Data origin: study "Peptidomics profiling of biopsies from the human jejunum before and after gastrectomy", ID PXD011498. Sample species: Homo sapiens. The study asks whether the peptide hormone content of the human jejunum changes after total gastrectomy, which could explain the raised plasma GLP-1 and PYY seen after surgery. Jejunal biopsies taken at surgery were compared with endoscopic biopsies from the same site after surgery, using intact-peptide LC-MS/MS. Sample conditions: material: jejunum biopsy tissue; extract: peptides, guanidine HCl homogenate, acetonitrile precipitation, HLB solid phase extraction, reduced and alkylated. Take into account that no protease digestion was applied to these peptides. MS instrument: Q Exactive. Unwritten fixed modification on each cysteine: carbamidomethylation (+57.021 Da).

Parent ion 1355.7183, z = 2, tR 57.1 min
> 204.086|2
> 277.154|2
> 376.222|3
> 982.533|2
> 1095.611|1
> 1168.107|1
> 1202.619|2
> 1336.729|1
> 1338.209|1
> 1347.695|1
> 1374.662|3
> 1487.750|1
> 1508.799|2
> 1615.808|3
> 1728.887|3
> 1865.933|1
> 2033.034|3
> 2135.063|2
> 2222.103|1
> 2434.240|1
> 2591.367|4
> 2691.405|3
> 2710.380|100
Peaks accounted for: y10 at 1202.619; y12 at 1374.662; y13 at 1487.750; y14 at 1615.808; y15 at 1728.887; y16 at 1865.933; y19 at 2135.063; y20 at 2222.103; y21++ at 1168.107; y22 at 2434.240; b2 at 277.154; b3 at 376.222; b9 at 982.533; b10 at 1095.611; b14 at 1508.799; b23 at 2591.367
Proposed peptides:
1. IYVLSTPAHIQIGDIQMRPTEQVT (confidence 0.90)
PTMs: none | Formula: C120H196N32O37S | Theoretical neutral mass: 2709.4160 Da | Matched intensity: 23% | Bond coverage: 11 of 23 | Species: Homo sapiens | Order not shown by the fragments: I1-Y2, T6-A8, G13-D14, I15-V23